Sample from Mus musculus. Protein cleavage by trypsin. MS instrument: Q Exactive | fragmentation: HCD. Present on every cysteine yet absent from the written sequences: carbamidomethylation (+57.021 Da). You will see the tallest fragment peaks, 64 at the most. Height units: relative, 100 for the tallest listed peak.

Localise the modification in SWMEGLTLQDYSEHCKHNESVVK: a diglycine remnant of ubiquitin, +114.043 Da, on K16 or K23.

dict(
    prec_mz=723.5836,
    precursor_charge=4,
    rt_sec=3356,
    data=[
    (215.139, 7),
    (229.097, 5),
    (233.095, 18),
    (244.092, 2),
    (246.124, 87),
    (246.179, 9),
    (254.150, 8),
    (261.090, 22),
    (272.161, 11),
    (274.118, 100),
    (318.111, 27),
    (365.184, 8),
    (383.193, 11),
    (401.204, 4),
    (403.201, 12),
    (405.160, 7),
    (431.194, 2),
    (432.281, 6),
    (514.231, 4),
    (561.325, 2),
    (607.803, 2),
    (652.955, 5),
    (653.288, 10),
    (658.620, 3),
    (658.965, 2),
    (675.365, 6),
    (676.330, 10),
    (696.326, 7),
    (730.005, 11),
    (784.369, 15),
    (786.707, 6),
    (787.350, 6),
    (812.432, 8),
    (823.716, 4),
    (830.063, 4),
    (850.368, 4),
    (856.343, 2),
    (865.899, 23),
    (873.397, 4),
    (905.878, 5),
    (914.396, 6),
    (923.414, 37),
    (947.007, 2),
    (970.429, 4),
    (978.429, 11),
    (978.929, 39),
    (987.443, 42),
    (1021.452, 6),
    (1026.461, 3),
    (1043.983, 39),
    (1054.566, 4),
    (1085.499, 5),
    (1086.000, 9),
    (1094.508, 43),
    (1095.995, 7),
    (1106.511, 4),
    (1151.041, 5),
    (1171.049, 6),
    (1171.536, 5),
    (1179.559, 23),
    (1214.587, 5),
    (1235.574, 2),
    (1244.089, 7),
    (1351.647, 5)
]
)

The modification is assigned to K16: SWMEGLTLQDYSEHCK(+114.04)HNESVVK. Compatible with y2 at 246.179, y4 at 432.281 and y7 at 812.432: K16. Not compatible: K23.

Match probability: 99%
Matched peaks:
mz,ion
246.179,y2
432.281,y4
561.325,y5
675.365,y6
812.432,y7
1054.566,y8
1214.587,y9
607.803,y9++
1351.647,y10
676.330,y10++
784.369,y12++
865.899,y13++
923.414,y14++
987.443,y15++
658.620,y15+++
1043.983,y16++
696.326,y16+++
1094.508,y17++
730.005,y17+++
1151.041,y18++
1179.559,y19++
786.707,y19+++
1244.089,y20++
873.397,y21+++
274.118,b2
405.160,b3
272.161,y5-H2O++
914.396,y14-H2O++
978.429,y15-H2O++
978.929,y15-NH3++
1085.499,y17-H2O++
1086.000,y17-NH3++
1171.049,y19-NH3++
1235.574,y20-NH3++
787.350,b7-H2O
246.124,a2
215.139,internal-LT
233.095,internal-ME-CO
244.092,internal-QD
261.090,internal-ME
318.111,internal-MEG
401.204,internal-EGLT
431.194,internal-MEGL